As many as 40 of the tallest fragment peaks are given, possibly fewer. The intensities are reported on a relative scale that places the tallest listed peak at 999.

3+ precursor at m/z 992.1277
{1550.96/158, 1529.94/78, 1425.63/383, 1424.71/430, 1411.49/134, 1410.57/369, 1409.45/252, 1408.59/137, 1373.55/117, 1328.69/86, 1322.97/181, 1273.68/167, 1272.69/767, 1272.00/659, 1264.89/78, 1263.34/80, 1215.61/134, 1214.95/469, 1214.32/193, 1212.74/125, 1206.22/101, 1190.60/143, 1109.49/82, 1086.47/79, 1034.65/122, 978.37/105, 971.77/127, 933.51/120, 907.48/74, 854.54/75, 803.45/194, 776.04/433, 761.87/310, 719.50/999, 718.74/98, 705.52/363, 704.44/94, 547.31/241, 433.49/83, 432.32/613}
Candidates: unknown

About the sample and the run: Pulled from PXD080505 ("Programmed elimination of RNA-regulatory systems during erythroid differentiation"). Organisms in this study: Homo sapiens and Mus musculus. Experimental condition: material: sorted blood reticulocytes; method: TMT multiplexed, SPS-MS3 with FAIMS; fraction: BPRP fraction 08. The digesting enzyme was trypsin. Peptide fragmentation: CID. Expect fragment mass errors of up to 0.5 m/z.